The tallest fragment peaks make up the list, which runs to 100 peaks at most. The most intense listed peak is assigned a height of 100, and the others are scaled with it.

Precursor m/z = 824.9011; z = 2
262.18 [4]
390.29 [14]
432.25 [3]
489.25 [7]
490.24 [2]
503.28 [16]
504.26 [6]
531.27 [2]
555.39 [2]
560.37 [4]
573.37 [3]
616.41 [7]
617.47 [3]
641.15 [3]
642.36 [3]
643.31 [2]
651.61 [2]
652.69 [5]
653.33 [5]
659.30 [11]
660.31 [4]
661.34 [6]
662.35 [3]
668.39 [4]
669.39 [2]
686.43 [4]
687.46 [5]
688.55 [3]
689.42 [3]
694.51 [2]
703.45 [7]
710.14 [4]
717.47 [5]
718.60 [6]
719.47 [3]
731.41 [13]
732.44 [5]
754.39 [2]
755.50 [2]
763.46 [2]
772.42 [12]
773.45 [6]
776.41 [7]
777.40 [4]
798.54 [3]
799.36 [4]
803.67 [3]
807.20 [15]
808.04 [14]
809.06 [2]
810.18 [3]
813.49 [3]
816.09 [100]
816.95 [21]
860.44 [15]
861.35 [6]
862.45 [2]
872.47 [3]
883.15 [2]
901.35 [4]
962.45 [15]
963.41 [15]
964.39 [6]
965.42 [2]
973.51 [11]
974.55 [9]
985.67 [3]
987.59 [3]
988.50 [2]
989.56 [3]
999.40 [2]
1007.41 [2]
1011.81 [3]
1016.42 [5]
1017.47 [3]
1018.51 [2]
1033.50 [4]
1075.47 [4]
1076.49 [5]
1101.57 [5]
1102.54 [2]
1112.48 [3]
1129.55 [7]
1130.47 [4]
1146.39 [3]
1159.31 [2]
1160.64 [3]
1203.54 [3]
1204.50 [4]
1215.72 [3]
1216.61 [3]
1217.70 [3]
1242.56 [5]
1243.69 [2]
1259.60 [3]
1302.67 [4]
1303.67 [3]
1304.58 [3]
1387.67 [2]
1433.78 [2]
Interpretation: QSMSNQLEDIIQSR
Probability: 99%
Other contenders: none in contention
Calculated mass: 1647.7886 Da
Intensity explained: 50%
Bond coverage: 11 of 13
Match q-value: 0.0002
Residues whose order the peaks leave open: Q1-S2, S13-R14
Peak annotations:
* 816.09 = parent-18^2+
* 503.28 = y4
* 860.44 = y7
* 390.29 = y3
* 731.41 = y6
* 772.42 = b7-17
* 973.51 = y8
* 659.30 = b6-17
* 1129.55 = b10-17
* 616.41 = y5
* 504.26 = y4 13C
* 861.35 = y7 13C
* 773.45 = b7-17 13C
* 732.44 = y6 13C
* 1242.56 = b11-17
* 1101.57 = y9
* 1016.42 = b9-17
* 1130.47 = b10-17 13C
* 1033.50 = b9
* 901.35 = b8-17
* 660.31 = b6-17 13C
* 262.18 = y2
* 1302.67 = y11
* 617.47 = y5 13C
* 1017.47 = b9-17 13C
* 1303.67 = y11 13C
* 1259.60 = b11
* 1215.72 = y10
* 1102.54 = y9 13C
* 1433.78 = y12
* 1243.69 = b11-17 13C
* 531.27 = b5-17
* 1387.67 = b12

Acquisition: Biological source: Magallana gigas. Conditions of this sample: material: gill mitochondria; extract: phosphoprotein-enriched mitochondrial proteins. Peptides were generated by digestion with trypsin. Low-resolution MS/MS; allow 0.5 m/z on fragment masses.